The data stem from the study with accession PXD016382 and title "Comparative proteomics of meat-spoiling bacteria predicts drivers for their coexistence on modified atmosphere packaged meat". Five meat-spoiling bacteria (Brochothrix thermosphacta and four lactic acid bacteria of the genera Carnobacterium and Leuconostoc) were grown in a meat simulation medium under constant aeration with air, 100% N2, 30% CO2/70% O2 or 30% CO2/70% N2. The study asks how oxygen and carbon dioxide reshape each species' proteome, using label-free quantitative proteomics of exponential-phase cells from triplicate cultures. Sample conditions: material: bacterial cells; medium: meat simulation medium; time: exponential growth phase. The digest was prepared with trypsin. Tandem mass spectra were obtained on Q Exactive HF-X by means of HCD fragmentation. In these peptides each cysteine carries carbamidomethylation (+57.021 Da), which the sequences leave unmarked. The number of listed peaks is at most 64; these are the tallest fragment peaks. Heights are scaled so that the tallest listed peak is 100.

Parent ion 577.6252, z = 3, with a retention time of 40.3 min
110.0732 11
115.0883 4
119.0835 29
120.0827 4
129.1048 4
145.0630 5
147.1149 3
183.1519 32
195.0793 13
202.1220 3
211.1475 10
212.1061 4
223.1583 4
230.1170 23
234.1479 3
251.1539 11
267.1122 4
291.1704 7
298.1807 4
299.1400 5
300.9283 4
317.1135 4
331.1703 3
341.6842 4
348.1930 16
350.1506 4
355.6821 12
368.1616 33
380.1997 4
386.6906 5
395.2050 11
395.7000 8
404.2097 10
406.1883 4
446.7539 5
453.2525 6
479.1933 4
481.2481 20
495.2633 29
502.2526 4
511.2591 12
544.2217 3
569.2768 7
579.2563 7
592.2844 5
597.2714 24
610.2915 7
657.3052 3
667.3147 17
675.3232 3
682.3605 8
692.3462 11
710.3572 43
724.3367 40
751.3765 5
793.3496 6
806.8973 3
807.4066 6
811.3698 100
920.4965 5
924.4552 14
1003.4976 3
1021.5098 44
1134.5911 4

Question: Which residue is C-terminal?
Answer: K = lysine.

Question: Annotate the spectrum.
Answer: {"y9": 811.3698, "y11": 1021.5098, "b6": 710.3572, "y8": 724.3367, "int(TEH)": 368.1616, "int(LP-CO)": 183.1519, "y5": 495.2633, "b5": 597.2714, "b2": 230.1170, "int(TEHL)": 481.2481, "y7": 667.3147, "y4": 348.1930, "y10": 924.4552, "y11++": 511.2591, "b6++": 355.6821, "b6-H2O": 692.3462, "b7-H2O++": 395.2050, "H immonium": 110.0732, "int(HL)": 251.1539, "b7++": 404.2097, "int(LP)": 211.1475, "a6": 682.3605, "b7-NH3++": 395.7000, "b5-H2O": 579.2563, "y6": 610.2915, "a5": 569.2768, "y3": 291.1704, "b7": 807.4066, "int(SG)": 145.0630, "b5++": 299.1400, "y6-H2O": 592.2844, "b8": 920.4965, "y15++": 751.3765, "int(EHL)": 380.1997, "b2-H2O": 212.1061, "int(PIS)": 298.1807, "y12": 1134.5911, "y1-H2O": 129.1048, "int(TEH-H2O)": 350.1506, "int(HL-CO)": 223.1583, "F immonium": 120.0827, "y9++": 406.1883, "y11-H2O++": 502.2526, "int(EH)": 267.1122, "int(SGGD)": 317.1135, "y1": 147.1149, "y2": 234.1479, "y16-NH3++": 806.8973, "a2": 202.1220, "y11-H2O": 1003.4976}

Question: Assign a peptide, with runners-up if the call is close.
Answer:
1) TQTEHLPISGGDFGGSK, 0.99

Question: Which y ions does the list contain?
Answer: y1, y2, y3, y4, y5, y6, y7, y8, y9, y10, y11, y12 and y15.

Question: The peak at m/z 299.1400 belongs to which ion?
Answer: Peak m/z 299.1400 -> b5++: the first 5 residues (TQTEH), charge 2+.

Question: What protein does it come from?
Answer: Glycerol-3-phosphate dehydrogenase (glpD, A0A2X0PVG8, Brochothrix thermosphacta), residues 404 to 420 (shared; other genes: 1).